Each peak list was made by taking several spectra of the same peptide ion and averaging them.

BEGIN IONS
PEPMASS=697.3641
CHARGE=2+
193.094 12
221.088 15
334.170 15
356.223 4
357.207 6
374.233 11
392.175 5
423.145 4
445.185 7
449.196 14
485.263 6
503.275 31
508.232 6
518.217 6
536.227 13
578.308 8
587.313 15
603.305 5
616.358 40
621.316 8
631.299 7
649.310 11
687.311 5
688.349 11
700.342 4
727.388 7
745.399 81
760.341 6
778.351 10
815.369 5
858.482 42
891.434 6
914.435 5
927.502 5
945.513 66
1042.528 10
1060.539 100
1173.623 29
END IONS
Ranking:
* GYLDSLEIEQVK, firm
Molecular formula: C62H100N14O22
Theoretical neutral mass: 1392.7137 Da
Explained intensity: 96%
Order not fixed by the main ion series: G1-Y2, Q10-K12
Fragment matches:
  193.094 a2
  221.088 b2
  334.170 b3
  356.223 y3-H2O
  357.207 y3-NH3
  374.233 y3
  392.175 internal-YLD
  445.185 internal-DSLE
  449.196 b4
  485.263 y4-H2O
  503.275 y4
  508.232 a5
  518.217 b5-H2O
  536.227 b5
  578.308 y10-H2O^2+
  587.313 y10^2+
  616.358 y5
  621.316 a6
  631.299 b6-H2O
  649.310 b6
  688.349 p-H2O^2+
  727.388 y6-H2O
  745.399 y6
  760.341 b7-H2O
  778.351 b7
  858.482 y7
  891.434 b8
  927.502 y8-H2O
  945.513 y8
  1042.528 y9-H2O
  1060.539 y9
  1173.623 y10

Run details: Species: Zea mays. How were the ions fragmented? By CID.